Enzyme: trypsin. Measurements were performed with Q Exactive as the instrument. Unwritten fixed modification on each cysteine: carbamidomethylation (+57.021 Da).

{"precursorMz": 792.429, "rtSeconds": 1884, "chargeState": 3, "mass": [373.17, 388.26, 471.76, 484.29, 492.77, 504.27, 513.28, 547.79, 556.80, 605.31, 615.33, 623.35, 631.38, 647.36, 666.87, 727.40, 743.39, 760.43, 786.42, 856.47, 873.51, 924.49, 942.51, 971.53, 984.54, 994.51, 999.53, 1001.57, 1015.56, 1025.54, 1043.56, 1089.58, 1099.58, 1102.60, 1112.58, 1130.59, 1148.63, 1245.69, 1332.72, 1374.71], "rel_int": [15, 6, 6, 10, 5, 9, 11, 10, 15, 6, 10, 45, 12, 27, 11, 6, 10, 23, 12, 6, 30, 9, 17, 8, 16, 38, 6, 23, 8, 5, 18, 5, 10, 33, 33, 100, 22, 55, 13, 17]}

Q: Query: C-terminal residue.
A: Lysine, written K.

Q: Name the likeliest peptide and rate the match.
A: VVERYPPTTSPFQIEKDIQK (prob. 99%)

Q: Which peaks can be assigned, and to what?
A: {"471.76": "b8²⁺", "484.29": "b4", "492.77": "y8-NH3²⁺", "513.28": "b9-H2O²⁺", "556.80": "b10-H2O²⁺", "605.31": "b11-H2O²⁺", "623.35": "y10²⁺", "631.38": "y5", "647.36": "b5", "743.39": "y6-NH3", "760.43": "y6", "786.42": "precursor-H2O³⁺", "873.51": "y7", "924.49": "b8-H2O", "942.51": "b8", "984.54": "y8-NH3", "994.51": "b17²⁺", "1001.57": "y8", "1015.56": "a9", "1025.54": "b9-H2O", "1043.56": "b9", "1102.60": "a10", "1112.58": "b10-H2O", "1130.59": "b10", "1148.63": "y9", "1245.69": "y10", "1332.72": "y11", "1374.71": "b12"}

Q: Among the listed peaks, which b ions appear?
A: b4, b5, b8, b9, b10, b12 and b17.